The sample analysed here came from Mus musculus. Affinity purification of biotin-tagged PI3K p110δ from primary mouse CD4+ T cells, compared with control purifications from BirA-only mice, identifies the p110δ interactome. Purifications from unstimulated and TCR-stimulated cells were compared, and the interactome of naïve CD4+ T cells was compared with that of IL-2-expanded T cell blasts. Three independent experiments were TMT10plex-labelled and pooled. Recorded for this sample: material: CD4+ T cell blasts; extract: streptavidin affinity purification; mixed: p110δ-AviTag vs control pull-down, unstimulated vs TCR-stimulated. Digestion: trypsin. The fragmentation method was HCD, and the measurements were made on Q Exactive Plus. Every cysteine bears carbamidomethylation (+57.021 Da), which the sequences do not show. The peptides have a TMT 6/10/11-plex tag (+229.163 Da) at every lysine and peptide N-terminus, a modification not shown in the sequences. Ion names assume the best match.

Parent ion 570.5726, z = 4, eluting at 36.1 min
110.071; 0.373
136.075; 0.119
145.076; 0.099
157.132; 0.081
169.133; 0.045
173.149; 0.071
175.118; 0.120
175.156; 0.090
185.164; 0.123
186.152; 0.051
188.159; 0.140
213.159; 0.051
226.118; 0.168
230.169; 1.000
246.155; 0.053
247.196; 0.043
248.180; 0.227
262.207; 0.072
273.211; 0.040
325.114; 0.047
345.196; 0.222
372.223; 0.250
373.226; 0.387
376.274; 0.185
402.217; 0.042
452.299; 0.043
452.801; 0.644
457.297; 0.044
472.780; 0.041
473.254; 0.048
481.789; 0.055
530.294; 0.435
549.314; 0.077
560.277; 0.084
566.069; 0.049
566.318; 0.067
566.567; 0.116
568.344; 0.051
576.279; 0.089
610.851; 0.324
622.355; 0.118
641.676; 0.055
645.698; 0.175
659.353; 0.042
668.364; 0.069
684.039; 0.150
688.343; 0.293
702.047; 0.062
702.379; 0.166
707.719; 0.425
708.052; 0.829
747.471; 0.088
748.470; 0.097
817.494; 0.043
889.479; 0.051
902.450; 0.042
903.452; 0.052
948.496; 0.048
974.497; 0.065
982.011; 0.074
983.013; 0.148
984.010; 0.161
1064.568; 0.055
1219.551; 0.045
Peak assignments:
* 230.169 = intact tag
* 345.196 = b1
* 376.274 = y1
* 402.217 = b2
* 452.801 = y4++
* 472.780 = b5++
* 473.254 = b3
* 530.294 = b6++
* 566.069 = prec-H2O++++
* 566.318 = prec-NH3++++
* 566.567 = prec-NH3++++ M+1
* 610.851 = y8++
* 645.698 = y13+++
* 659.353 = y9-H2O++
* 668.364 = y9++
* 688.343 = b10++
Proposed peptide: DGANKDGSGDGNKK
Match confidence: very strong, 99%
Also possible: -
Calculated monoisotopic mass: 2278.2689 Da
Precursor error: -3.3 ppm
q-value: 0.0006
Source protein: ATP-dependent clpX-like chaperone, mitochondrial (Clpx, Q9JHS4)
Neutral mass: 2278.261 Da
Order taken from the database: N4-K5, G7-D10, G11-K13